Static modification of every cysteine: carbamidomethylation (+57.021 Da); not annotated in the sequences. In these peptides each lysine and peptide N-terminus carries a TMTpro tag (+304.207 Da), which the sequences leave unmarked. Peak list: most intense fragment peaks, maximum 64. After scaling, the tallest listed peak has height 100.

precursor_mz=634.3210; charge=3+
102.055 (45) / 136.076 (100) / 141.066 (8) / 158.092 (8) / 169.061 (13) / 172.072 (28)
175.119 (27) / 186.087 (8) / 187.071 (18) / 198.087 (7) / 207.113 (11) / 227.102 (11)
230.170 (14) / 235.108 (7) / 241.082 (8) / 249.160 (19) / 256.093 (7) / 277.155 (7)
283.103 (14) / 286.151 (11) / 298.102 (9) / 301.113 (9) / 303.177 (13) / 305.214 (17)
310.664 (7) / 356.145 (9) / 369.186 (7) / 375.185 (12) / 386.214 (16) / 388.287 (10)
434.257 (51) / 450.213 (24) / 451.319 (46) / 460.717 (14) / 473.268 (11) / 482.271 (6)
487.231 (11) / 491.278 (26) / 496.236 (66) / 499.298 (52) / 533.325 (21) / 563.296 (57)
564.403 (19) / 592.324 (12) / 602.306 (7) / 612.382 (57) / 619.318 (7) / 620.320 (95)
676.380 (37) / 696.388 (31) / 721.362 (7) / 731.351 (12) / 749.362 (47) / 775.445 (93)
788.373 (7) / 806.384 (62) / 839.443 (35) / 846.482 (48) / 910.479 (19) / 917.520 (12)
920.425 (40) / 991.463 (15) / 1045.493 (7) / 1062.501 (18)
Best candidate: EGEEGNAAYILM[Oxidation]QR, 0.99
Chemical formula: C74[13C]7H130N20[15N]2O28S | Theoretical neutral mass: 1899.9321 Da | Cleavages seen: 13 of 13 | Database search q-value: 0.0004 | Measured neutral mass: 1899.941 Da | Stretches of unproven order: none
Fragment ions: y1 (175.119), y2 (303.177), y3 (450.213), y4 (563.296), y5 (676.380), y6 (839.443), y7 (910.479), b1 (434.257), b2 (491.278), b3 (620.320), b4 (749.362), b5 (806.384), b6 (920.425), b7 (991.463), b8 (1062.501), y1-NH3 (158.092), y2-NH3 (286.151), y3-CH4SO (386.214), y4-CH4SO (499.298), y5-CH4SO (612.382), y6-CH4SO (775.445), y7-CH4SO (846.482), y8-CH4SO (917.520), b2-H2O (473.268), b3-H2O (602.306), b4-H2O (731.351), b5-H2O (788.373), a3 (592.324), int(GE-H2O) (169.061), int(GN) (172.072), int(NA) (186.087), int(GE) (187.071), int(AY-CO) (207.113), int(AY) (235.108), int(YI-CO) (249.160), int(YI) (277.155), int(EGN-H2O) (283.103), int(EGN) (301.113), immonium E (102.055), immonium Y (136.076), cleaved tag (305.214)

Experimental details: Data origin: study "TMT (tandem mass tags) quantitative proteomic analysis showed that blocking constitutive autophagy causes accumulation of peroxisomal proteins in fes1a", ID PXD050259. Derived from Arabidopsis thaliana. Recorded for this sample: material: seedlings; medium: MS solid medium. Protease used: trypsin. The mass spectrometer used was Q Exactive HF, with HCD as the fragmentation method.